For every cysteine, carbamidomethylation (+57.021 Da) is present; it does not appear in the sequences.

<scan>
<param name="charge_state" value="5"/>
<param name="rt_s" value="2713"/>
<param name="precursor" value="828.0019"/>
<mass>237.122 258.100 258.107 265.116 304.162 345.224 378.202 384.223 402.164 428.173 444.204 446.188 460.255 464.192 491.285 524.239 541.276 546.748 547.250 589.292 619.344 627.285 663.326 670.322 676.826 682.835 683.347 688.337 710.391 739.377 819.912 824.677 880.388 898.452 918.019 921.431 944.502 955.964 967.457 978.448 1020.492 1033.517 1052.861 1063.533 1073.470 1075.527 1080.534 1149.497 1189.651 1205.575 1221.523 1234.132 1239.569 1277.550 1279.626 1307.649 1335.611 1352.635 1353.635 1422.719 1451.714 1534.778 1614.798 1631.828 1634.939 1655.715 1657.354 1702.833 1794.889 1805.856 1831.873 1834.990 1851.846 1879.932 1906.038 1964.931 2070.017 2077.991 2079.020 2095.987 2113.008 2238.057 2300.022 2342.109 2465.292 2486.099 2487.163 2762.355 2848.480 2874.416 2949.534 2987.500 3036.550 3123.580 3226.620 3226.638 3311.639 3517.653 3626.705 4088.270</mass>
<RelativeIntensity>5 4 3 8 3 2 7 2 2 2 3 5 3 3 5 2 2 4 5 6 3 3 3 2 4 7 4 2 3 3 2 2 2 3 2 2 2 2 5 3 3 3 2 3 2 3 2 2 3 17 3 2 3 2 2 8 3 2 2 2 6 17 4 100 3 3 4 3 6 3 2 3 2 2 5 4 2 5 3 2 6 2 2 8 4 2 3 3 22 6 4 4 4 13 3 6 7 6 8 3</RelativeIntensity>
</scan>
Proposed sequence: TYLLQDDDGQIIDAHSISAGLDYPGIGPEHSFLHDIGR, 0.90
Modifications: none; Molecular formula: C183H275N49O61; Monoisotopic mass: 4134.9923 Da; Intensity explained: 45%; Backbone bonds with an ion: 18 of 37; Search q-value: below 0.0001; Species: Caulobacter vibrioides; Precursor neutral mass: 4134.973 Da
What each peak is: 345.22 y3 | 460.26 y4 | 710.39 y6 | 944.50 y8 | 541.28 y9^2 | 1307.65 y11 | 682.84 y12^2 | 739.38 y13^2 | 1534.78 y14 | 1631.83 y15 | 1794.89 y16 | 2238.06 y21 | 2874.42 y27 | 2987.50 y28 | 3517.65 y33 | 265.12 b2 | 378.20 b3 | 491.29 b4 | 619.34 b5 | 1149.50 b10 | 2342.11 b22 | 1063.53 y9-18 | 1614.80 y15-17 | 1279.63 y24-17^2 | 1020.49 b19-17^2 | 2095.99 b20-18 | 2487.16 b23-18 | 237.12 a2
Likely co-fragmented peptide: STSSTPSAKPMAEMAAEFGLKPAEYDVVLKR (4+), giving 1189.65 y10 | 1906.04 y17 | 2848.48 y26 | 2949.53 y27 | 3036.55 y28 | 3123.58 y29

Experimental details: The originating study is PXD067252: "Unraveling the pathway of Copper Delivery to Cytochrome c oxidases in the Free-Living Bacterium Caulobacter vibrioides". Species: Caulobacter vibrioides NA1000. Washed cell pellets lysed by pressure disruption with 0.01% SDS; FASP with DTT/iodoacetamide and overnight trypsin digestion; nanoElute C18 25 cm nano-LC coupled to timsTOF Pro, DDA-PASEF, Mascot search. The peptides result from digestion with trypsin. Tandem mass spectra were obtained on timsTOF Pro.